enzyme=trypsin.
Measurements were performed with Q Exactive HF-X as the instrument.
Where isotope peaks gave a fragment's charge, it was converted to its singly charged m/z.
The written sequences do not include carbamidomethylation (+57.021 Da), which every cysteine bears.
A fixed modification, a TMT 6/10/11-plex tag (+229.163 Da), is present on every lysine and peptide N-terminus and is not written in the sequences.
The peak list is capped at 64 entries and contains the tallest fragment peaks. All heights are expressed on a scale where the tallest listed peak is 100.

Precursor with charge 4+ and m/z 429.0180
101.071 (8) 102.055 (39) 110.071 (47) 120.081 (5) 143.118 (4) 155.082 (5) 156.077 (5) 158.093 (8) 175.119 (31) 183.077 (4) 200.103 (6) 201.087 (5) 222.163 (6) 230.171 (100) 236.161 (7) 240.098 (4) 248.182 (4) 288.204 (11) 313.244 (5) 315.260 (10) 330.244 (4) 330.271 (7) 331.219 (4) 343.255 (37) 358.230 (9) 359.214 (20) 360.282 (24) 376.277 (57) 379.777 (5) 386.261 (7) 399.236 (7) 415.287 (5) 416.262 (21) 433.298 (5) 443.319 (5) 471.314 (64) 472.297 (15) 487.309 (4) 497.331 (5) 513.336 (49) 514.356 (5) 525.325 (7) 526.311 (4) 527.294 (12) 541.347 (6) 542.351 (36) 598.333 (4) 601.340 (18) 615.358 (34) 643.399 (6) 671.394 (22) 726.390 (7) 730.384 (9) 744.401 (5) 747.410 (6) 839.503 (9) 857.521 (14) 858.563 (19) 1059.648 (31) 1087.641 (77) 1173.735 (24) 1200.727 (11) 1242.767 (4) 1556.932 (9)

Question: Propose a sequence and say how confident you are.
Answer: EIEEKLHK
Conf.: high

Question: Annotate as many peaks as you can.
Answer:
mz,ion
102.055,E immonium
110.071,H immonium
230.171,intact tag
331.219,a1
359.214,b1
376.277,y1
472.297,b2
513.336,y2
601.340,b3
730.384,b4
1059.648,a5
1087.641,b5
1200.727,b6

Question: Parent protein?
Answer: ADP-ribose pyrophosphatase, mitochondrial (NUDT9, Q9BW91), residues 248 to 255.

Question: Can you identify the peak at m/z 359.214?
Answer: m/z 359.214: b1, the first residue (E), charge 1+.

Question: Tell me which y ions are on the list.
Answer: y1 and y2.

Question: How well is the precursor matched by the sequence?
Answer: The calculated m/z equals 429.0183; accordingly, the error equals -0.7 ppm.